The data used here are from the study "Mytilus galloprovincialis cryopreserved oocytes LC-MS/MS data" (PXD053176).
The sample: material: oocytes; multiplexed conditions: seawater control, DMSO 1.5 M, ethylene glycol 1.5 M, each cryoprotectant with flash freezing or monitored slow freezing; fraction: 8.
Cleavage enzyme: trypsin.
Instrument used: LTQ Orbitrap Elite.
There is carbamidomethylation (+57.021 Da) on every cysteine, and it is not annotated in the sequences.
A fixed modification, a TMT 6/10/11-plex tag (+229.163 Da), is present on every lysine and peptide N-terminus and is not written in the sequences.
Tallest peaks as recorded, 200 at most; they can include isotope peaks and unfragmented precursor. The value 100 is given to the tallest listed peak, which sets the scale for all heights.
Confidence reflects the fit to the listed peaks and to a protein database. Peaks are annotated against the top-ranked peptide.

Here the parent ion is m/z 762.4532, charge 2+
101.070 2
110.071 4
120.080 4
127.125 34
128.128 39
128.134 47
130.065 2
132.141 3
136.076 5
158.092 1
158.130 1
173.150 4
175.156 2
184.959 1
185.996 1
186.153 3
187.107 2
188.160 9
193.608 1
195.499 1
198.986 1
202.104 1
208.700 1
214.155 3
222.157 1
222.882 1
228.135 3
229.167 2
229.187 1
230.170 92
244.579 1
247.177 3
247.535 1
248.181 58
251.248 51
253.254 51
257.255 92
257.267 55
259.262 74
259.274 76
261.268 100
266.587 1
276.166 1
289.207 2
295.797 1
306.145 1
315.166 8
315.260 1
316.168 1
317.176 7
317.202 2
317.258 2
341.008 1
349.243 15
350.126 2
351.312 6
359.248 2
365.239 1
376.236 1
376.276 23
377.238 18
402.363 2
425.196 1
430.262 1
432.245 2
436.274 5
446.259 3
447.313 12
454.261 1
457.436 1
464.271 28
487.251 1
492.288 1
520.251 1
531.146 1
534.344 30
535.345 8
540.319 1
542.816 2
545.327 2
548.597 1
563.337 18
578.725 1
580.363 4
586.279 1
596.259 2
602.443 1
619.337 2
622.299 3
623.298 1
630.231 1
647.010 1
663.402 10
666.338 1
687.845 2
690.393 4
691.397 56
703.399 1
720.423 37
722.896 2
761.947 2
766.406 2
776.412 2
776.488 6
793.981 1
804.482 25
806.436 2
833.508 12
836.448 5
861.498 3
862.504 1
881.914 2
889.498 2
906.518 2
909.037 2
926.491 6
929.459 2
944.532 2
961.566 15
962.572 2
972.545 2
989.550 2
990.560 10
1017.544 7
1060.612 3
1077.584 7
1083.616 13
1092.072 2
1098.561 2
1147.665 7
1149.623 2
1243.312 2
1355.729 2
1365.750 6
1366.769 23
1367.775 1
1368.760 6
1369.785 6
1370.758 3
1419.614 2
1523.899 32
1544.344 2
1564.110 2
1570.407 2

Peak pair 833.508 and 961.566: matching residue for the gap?
The gap is 128.058, which matches glutamine (Q), residue mass 128.059.

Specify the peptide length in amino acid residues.
Number of residues: 9.

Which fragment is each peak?
  376.276 y1 +K
  447.313 y2 +A
  534.344 y3 +S
  720.423 y4 +W
  833.508 y5 +I
  961.566 y6 +Q
  1147.665 y8 +SV
  377.238 b1 +F
  464.271 b2 +S
  563.337 b3 +V
  691.397 b4 +Q
  804.482 b5 +I
  990.560 b6 +W
  1077.584 b7 +S
  359.248 y1-NH3
  703.399 y4-NH3
  944.532 y6-NH3
  446.259 b2-H2O
  545.327 b3-H2O
  972.545 b6-H2O
  349.243 a1
  436.274 a2
  663.402 a4
  776.488 a5
  1523.899 precursor
  315.166 internal SVQ
  101.070 immonium Q
  120.080 immonium F
  230.170 whole tag
  127.125 reporter ion
  128.128 reporter ion
  128.134 reporter ion
  316.168 internal SVQ M+1
  535.345 y3 M+1
  962.572 y6 M+1

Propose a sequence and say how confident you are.
FSVQIWSAK
Probability: 99%
Also possible: -

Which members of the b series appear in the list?
b1, b2, b3, b4, b5, b6 and b7.